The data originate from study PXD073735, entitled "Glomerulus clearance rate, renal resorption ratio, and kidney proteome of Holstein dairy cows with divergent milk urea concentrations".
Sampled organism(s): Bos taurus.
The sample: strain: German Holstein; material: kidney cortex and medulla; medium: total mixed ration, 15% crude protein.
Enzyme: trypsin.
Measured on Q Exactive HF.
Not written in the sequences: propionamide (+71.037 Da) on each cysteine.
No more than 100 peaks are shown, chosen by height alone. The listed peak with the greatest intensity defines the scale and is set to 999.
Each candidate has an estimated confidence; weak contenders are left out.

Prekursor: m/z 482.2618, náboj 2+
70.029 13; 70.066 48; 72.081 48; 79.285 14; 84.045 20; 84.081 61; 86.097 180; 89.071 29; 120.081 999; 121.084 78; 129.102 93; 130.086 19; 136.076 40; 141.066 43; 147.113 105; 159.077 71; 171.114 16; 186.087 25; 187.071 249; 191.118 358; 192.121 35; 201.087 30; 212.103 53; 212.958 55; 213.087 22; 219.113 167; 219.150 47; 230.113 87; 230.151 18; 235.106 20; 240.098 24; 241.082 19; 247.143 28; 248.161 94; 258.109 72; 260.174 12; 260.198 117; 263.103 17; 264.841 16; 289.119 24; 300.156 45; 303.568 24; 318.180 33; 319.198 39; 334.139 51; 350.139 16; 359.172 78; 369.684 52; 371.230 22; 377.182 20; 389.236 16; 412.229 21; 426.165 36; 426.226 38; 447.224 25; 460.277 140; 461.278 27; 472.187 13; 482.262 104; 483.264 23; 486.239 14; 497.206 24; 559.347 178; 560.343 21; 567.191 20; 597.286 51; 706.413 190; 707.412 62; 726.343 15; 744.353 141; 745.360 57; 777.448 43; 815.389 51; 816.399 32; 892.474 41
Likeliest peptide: AN(+0.98)AFVAELK
Reliability: 0.99
Monoisotopic mass: 962.5073 Da
Error: +1.8 ppm
Taxon: Bos taurus
Observed mass: 962.509 Da
Order not shown by the fragments: none
Fragment ions: 72.081 imm(V); 84.045 imm(E-H2O); 84.081 imm(K-NH3); 86.097 imm(L/I); 120.081 imm(F); 121.084 imm(F) isotope; 129.102 y1-H2O; 130.086 y1-NH3; 147.113 y1; 159.077 a2; 171.114 int(VA); 187.071 b2; 191.118 int(AF-CO); 192.121 int(AF-CO) isotope; 201.087 int(AE); 219.113 int(AF); 219.150 int(FV-CO); 230.113 a3; 240.098 b3-H2O; 241.082 b3-NH3; 247.143 int(FV); 258.109 b3; 260.198 y2; 300.156 int(VAE); 318.180 int(AFV); 334.139 int(N(+0.98)AF); 371.230 y3-H2O; 389.236 y3; 447.224 int(FVAE); 460.277 y4; 461.278 y4 isotope; 482.262 precursor^2; 486.239 b5-H2O; 559.347 y5; 706.413 y6; 707.412 y6 isotope; 777.448 y7; 892.474 y8